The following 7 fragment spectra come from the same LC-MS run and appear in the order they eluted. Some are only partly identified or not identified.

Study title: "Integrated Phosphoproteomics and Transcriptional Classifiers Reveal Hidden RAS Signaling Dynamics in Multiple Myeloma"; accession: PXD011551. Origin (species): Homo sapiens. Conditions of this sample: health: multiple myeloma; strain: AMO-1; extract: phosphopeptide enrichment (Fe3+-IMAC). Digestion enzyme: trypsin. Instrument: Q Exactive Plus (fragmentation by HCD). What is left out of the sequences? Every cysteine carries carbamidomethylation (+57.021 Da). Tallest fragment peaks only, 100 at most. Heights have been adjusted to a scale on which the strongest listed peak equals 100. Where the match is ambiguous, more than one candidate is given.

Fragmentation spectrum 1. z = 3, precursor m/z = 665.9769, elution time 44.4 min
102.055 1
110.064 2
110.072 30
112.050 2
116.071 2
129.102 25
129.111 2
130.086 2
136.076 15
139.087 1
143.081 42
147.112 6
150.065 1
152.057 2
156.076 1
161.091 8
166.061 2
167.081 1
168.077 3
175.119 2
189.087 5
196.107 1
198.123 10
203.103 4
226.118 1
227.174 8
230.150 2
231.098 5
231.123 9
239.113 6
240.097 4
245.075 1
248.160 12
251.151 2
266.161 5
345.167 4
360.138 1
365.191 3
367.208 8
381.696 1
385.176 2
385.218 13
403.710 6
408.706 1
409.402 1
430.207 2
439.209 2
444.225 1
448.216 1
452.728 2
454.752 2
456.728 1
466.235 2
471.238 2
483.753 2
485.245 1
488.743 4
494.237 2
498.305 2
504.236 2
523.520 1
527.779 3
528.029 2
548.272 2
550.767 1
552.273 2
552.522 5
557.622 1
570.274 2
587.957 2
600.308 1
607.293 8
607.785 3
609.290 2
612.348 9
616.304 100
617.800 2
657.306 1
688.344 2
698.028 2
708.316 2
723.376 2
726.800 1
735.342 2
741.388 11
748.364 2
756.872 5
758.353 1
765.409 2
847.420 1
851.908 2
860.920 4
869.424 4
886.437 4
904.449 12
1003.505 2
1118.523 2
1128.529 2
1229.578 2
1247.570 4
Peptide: TSS[Phospho]KHKEDVYENLHTK
Confidence in the match: 0.90
Alternatives: TS[Phospho]SKHKEDVYENLHTK 0.05
Peak labels (first sequence): 102.055 = E immonium; 110.072 = H immonium; 116.071 = y2-NH3++; 129.102 = y1-H2O+; 130.086 = y1-NH3+; 136.076 = Y immonium; 147.112 = y1+; 161.091 = a2+; 189.087 = b2+; 230.150 = y2-H2O+; 248.160 = y2+; 365.191 = int(NLH); 367.208 = y3-H2O+; 385.218 = y3+; 448.216 = b8-H3PO4++; 452.728 = y7++; 494.237 = int(ENLH); 498.305 = y4+; 550.767 = y9-H2O++; 612.348 = y5+; 688.344 = y11++; 723.376 = y6-H2O+; 741.388 = y6+; 748.364 = y12-NH3++; 756.872 = y12++; 886.437 = y7-H2O+; 904.449 = y7+; 1229.578 = y10-H2O+

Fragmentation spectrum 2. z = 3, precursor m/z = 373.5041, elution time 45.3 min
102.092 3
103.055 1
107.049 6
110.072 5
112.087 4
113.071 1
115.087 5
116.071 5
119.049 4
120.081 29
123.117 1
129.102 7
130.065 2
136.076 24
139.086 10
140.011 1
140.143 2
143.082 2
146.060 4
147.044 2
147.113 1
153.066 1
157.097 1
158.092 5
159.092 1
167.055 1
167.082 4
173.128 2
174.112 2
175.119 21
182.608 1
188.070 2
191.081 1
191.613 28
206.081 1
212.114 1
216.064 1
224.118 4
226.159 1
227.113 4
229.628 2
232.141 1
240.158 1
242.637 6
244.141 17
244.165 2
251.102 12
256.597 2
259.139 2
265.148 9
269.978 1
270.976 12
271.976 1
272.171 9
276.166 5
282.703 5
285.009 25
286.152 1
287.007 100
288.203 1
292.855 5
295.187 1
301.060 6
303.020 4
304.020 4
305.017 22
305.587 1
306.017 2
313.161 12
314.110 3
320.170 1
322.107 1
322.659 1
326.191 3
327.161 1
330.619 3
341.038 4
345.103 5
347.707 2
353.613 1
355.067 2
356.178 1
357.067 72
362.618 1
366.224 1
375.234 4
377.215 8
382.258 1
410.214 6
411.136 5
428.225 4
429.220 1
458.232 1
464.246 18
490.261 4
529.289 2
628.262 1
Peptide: SRS[Phospho]PFSTTR
Confidence in the match: 0.98
Alternatives: none found
Peak labels: 112.087 = R-NH3 immonium; 120.081 = F immonium; 158.092 = y1-NH3+; 175.119 = y1+; 227.113 = b2-NH3+; 244.141 = b2+; 259.139 = y2-NH3+; 276.166 = y2+; 313.161 = b3-H3PO4+; 322.659 = b6-H3PO4++; 377.215 = y3+; 410.214 = b4-H3PO4+; 411.136 = b3+; 464.246 = y4+

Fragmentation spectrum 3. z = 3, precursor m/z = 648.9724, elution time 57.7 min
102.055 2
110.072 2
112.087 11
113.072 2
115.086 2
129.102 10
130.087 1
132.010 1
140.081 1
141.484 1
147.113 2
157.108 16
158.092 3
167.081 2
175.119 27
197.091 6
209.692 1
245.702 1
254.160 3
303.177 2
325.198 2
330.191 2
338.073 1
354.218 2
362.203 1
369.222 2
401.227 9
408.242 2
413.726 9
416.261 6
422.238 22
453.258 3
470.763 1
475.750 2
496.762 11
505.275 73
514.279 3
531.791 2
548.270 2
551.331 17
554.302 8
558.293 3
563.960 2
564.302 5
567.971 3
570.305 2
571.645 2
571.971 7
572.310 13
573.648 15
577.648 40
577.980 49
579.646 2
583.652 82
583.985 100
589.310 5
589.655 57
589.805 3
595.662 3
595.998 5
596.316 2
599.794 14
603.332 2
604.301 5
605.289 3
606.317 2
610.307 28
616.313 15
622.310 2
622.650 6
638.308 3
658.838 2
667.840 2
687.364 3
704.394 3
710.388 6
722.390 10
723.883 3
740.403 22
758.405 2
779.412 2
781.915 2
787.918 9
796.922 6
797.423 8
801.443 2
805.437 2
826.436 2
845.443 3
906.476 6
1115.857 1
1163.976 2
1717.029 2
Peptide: RPAQPHRPS[Phospho]PASS[Phospho]LQR
Confidence in the match: 0.70
Alternatives: RPAQPHRPS[Phospho]PAS[Phospho]SLQR 0.30
Peak labels (first sequence): 110.072 = H immonium; 112.087 = R-NH3 immonium; 157.108 = y1-H2O+; 158.092 = y1-NH3+; 175.119 = y1+; 254.160 = b2+; 303.177 = y2+; 325.198 = b3+; 413.726 = b7-NH3++; 416.261 = y3+; 422.238 = b7++; 453.258 = b4+; 470.763 = b8++; 505.275 = b9-H3PO4++; 572.310 = y5-H3PO4+; 616.313 = precursor-H3PO4+++; 638.308 = b11++; 687.364 = b6+; 740.403 = y7-H3PO4+; 826.436 = b7-NH3+

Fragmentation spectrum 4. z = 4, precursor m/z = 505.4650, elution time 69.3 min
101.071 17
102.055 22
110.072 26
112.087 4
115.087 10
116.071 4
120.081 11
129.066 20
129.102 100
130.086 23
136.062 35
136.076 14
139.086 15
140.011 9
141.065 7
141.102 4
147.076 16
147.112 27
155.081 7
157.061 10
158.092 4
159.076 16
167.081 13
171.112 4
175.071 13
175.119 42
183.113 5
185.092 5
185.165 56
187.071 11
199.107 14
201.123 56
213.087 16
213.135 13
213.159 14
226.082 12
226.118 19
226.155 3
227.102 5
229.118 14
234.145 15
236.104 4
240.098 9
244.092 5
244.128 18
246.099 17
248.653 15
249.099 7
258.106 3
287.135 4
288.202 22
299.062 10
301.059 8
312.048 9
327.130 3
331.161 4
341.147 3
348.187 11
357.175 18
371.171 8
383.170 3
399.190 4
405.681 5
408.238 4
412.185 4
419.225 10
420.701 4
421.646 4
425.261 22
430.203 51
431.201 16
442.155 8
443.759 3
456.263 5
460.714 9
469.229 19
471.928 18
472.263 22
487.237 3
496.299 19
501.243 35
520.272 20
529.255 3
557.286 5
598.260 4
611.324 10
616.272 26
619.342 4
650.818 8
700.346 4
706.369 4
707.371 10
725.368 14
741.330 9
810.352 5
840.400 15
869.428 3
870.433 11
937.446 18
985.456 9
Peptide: SSS[Phospho]PCRTPEPDNDAHLR
Confidence in the match: 0.60
Alternatives: SSSPCRT[Phospho]PEPDNDAHLR 0.30
Peak labels (first sequence): 102.055 = E immonium; 110.072 = H immonium; 112.087 = R-NH3 immonium; 147.076 = a2+; 157.061 = b2-H2O+; 158.092 = y1-NH3+; 175.071 = b2+; 175.119 = y1+; 213.135 = y3++; 244.092 = b3-H3PO4+; 248.653 = y4++; 288.202 = y2+; 327.130 = int(PDN); 341.147 = b4-H3PO4+; 408.238 = y3-NH3+; 412.185 = y7-NH3++; 420.701 = y7++; 425.261 = y3+; 442.155 = int(PDND); 460.714 = y8-NH3++; 469.229 = y8++; 496.299 = y4+; 611.324 = y5+; 725.368 = y6+; 741.330 = int(PCRTPE); 840.400 = y7+; 937.446 = y8+
Probably mixed in: IVADKDYSVTANSK (3+), giving 147.112 = y1+; 213.159 = b2+; 234.145 = y2+; 348.187 = y3+; 419.225 = y4+; 520.272 = y5+; 619.342 = y6+; 706.369 = y7+

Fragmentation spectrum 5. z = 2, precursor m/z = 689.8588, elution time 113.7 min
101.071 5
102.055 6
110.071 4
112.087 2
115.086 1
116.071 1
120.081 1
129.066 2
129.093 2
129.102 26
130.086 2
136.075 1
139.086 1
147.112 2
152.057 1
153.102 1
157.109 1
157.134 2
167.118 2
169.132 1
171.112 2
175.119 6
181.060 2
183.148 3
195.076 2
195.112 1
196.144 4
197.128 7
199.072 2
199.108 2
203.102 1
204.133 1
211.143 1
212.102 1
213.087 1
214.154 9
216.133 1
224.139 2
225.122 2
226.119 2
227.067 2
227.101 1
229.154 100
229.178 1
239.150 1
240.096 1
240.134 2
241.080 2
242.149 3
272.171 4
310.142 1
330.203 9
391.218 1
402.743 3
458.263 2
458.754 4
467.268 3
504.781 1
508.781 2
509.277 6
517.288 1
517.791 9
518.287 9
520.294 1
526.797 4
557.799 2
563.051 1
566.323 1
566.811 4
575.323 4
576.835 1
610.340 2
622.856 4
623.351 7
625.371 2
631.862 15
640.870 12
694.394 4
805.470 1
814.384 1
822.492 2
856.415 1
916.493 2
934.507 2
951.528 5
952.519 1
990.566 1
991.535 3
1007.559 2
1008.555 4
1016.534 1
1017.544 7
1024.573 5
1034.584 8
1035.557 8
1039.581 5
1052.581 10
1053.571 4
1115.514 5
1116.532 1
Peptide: QLGARVSKET[Phospho]PL
Confidence in the match: 0.60
Alternatives: QLGARVS[Phospho]KETPL 0.30
Peak labels (first sequence): 101.071 = a1+; 102.055 = E immonium; 112.087 = R-NH3 immonium; 129.066 = int(GA); 171.112 = int(LG); 211.143 = y2-H2O+; 214.154 = a2+; 216.133 = int(SK); 224.139 = b2-H2O+; 225.122 = b2-NH3+; 229.154 = y2+; 242.149 = b2+; 509.277 = b5-NH3+; 520.294 = y10-H3PO4++; 526.797 = b10-H3PO4++; 575.323 = b11-H3PO4++; 576.835 = y11-H3PO4++; 625.371 = b6+; 640.870 = precursor-H3PO4++; 694.394 = b7-H2O+; 822.492 = b8-H2O+; 951.528 = b9-H2O+; 952.519 = b9-NH3+; 1039.581 = y10-H3PO4+; 1052.581 = b10-H3PO4+

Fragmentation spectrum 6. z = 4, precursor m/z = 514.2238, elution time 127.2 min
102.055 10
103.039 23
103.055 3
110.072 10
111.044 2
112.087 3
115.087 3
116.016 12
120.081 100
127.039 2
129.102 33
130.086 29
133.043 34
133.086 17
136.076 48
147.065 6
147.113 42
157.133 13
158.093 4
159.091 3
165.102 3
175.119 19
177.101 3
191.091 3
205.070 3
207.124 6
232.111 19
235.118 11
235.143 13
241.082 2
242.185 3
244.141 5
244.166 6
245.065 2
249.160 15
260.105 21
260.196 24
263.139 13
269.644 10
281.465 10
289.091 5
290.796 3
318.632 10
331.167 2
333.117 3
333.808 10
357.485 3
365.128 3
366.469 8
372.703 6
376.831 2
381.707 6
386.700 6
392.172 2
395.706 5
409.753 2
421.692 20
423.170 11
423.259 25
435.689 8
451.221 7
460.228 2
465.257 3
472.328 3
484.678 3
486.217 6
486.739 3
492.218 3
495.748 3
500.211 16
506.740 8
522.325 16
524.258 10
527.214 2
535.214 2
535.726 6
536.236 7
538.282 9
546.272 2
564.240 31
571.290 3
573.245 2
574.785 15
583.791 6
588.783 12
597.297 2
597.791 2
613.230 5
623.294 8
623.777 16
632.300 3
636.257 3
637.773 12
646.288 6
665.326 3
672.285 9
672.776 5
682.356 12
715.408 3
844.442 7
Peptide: SRS[Phospho]RS[Phospho]PHEAGFCVYLK
Confidence in the match: 0.80
Alternatives: S[Phospho]RSRS[Phospho]PHEAGFCVYLK 0.15
Peak labels (first sequence): 102.055 = E immonium; 110.072 = H immonium; 112.087 = R-NH3 immonium; 120.081 = F immonium; 129.102 = y1-H2O+; 130.086 = y1-NH3+; 133.043 = C(cam) immonium; 136.076 = Y immonium; 147.113 = y1+; 207.124 = int(PH-CO); 232.111 = int(CV-CO); 235.118 = int(PH); 235.143 = int(VY-CO); 242.185 = y2-H2O+; 244.141 = b2+; 260.105 = int(CV); 260.196 = y2+; 263.139 = int(VY); 318.632 = b5-H3PO4++; 365.128 = int(GFC); 366.469 = b8+++; 423.170 = int(CVY); 423.259 = y3+; 435.689 = b7-H3PO4++; 484.678 = b7++; 492.218 = int(PHEAG); 500.211 = b8-H3PO4++; 522.325 = y4+; 535.726 = b9-H3PO4++; 564.240 = b10-H3PO4++; 613.230 = b10++; 636.257 = b5-H3PO4+; 637.773 = b11-H3PO4++; 665.326 = y5-NH3+; 682.356 = y5+

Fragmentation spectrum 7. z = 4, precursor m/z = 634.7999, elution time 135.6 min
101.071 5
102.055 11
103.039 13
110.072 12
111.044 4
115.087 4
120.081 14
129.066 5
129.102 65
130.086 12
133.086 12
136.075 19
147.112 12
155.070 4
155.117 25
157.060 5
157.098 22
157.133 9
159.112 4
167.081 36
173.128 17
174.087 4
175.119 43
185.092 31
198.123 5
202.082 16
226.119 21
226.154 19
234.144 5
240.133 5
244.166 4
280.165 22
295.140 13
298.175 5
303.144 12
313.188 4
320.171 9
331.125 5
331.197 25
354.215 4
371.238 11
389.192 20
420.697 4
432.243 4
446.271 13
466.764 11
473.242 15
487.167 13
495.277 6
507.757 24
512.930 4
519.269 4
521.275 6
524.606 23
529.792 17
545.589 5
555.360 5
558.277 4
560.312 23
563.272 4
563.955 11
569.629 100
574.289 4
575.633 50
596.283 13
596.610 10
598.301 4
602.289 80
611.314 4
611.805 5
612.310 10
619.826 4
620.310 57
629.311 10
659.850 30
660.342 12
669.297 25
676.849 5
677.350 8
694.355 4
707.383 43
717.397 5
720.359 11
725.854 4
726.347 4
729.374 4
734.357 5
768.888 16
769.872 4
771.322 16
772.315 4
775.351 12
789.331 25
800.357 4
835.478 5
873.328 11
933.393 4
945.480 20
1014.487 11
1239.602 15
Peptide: NSENKESIPSLPQS[Phospho]PMRETPSK
Confidence in the match: 0.99
Alternatives: none found
Peak labels: 101.071 = Q immonium; 102.055 = E immonium; 129.102 = y1-H2O+; 130.086 = y1-NH3+; 147.112 = y1+; 157.098 = y3-H2O++; 174.087 = a2+; 202.082 = b2+; 234.144 = y2+; 280.165 = int(SIP-H2O); 298.175 = int(SIP); 313.188 = y3-H2O+; 331.125 = b3+; 331.197 = y3+; 432.243 = y4+; 473.242 = y8++; 507.757 = y9-H3PO4++; 545.589 = y14+++; 620.310 = y11-H3PO4++; 669.297 = y11++; 676.849 = y12-H3PO4++; 717.397 = y6+; 720.359 = y13-H3PO4++; 768.888 = y14-H3PO4++; 771.322 = b7-H2O+; 772.315 = b7-NH3+; 789.331 = b7+; 945.480 = y8+; 1014.487 = y9-H3PO4+; 1239.602 = y11-H3PO4+